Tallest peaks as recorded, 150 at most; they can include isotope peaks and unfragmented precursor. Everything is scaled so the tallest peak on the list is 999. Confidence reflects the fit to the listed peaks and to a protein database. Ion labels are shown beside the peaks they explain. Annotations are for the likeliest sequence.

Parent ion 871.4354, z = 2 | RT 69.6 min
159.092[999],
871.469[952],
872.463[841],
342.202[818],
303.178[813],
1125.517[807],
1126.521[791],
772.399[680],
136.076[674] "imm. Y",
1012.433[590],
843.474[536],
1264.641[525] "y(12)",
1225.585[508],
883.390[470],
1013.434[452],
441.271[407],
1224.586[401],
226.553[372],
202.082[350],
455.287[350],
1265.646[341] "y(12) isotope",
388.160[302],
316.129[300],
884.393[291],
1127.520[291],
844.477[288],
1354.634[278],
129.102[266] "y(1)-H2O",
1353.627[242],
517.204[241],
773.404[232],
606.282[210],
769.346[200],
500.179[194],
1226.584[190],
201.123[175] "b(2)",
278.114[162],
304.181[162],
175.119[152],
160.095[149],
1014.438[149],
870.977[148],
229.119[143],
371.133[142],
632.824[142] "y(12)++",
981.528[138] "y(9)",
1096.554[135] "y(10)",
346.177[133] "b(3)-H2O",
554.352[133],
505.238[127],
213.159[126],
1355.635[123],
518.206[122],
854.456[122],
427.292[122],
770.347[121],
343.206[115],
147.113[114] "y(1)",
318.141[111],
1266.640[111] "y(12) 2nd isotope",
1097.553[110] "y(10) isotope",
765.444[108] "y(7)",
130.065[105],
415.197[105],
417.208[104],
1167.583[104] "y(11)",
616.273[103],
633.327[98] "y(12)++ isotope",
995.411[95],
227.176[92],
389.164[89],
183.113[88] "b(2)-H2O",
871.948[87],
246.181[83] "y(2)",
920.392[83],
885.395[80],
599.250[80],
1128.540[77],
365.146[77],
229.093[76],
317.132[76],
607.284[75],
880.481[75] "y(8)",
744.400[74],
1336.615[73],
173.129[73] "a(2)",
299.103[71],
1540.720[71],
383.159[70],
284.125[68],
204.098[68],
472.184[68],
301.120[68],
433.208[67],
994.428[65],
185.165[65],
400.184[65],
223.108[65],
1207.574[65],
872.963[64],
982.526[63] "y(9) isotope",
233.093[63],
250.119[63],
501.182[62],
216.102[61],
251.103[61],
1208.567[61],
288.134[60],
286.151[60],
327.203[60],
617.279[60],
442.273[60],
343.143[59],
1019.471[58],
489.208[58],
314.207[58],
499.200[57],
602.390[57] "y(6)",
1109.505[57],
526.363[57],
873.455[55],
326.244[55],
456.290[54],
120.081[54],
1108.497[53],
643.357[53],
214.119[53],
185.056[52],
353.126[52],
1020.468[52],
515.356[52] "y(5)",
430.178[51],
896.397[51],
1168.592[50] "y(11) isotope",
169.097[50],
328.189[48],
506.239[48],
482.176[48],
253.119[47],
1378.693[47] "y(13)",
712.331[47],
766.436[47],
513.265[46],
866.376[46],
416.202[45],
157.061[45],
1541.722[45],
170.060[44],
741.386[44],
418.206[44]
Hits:
1. ISYNPADTDYSGLVVK, 0.99
PTMs: none
Formula: C78H120N18O27
Calculated mass: 1740.8570 Da
Error: -0.4 ppm
Cleavages seen: 12 of 15
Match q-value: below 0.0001
Protein match: Amino acid/amide ABC transporter substrate-binding protein, HAAT family (Ferpe_0633, H9UB69)
Location: 199-214
Termini: one end was not made by the enzyme
Order not shown by the fragments: I1-S2, G12-V14

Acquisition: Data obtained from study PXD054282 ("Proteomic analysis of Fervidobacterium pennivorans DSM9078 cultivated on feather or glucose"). The sample material stems from Fervidobacterium pennivorans DSM 9078. Enzyme: trypsin. Instrument = Orbitrap Exploris 480.